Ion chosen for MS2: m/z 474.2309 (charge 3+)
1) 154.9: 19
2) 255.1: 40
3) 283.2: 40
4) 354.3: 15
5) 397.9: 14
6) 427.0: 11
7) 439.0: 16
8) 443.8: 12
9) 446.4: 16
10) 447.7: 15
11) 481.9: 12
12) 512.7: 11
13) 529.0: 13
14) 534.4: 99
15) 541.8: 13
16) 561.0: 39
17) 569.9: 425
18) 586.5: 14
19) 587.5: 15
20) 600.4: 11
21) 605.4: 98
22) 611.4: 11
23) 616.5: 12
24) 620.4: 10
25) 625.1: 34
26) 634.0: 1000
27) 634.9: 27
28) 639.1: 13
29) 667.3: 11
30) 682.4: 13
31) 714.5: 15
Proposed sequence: GPGAASE[Dehydrated]HQQEISK
Match confidence: 30%
Alternatives: GPGAAS[Dehydrated]EHQQEISK (20%); GPGAASEHQQE[Dehydrated]ISK (20%); GPGAASEHQQEIS[Dehydrated]K (15%)
Too few site-determining ions to place the modification firmly.
Ions assigned for the first candidate:
1) 154.9: 19 ?
2) 255.1: 40 a4
3) 283.2: 40 b4
4) 354.3: 15 ?
5) 397.9: 14 ?
6) 427.0: 11 ?
7) 439.0: 16 ?
8) 443.8: 12 ?
9) 446.4: 16 ?
10) 447.7: 15 ?
11) 481.9: 12 ?
12) 512.7: 11 ?
13) 529.0: 13 ?
14) 534.4: 99 y9^2+
15) 541.8: 13 ?
16) 561.0: 39 y10-18^2+
17) 569.9: 425 y10^2+
18) 586.5: 14 ?
19) 587.5: 15 ?
20) 600.4: 11 ?
21) 605.4: 98 y11^2+
22) 611.4: 11 ?
23) 616.5: 12 ?
24) 620.4: 10 ?
25) 625.1: 34 y12-18^2+
26) 634.0: 1000 y12^2+
27) 634.9: 27 ?
28) 639.1: 13 ?
29) 667.3: 11 ?
30) 682.4: 13 ?
31) 714.5: 15 ?

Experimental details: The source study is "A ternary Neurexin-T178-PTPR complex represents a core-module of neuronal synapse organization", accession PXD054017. Species listed for the study: Mus musculus and Rattus norvegicus. Multi-epitope affinity purifications with many antibodies against synaptic proteins, using solubilized mouse brain membranes, were analysed by label-free MS to map trans-synaptic protein networks; IgG and target-knockout APs serve as negative controls. Knockdown of the tetraspanin T178B in cultured neurons tested its role in the Neurexin-T178-PTPR core module. Conditions of this sample: material: brain membrane fraction; treatment: affinity purification with anti-XKR6; method: Orbitrap Elite, CID top10. The digestion used trypsin. Fragments were measured at unit resolution, so match them within 0.5 m/z.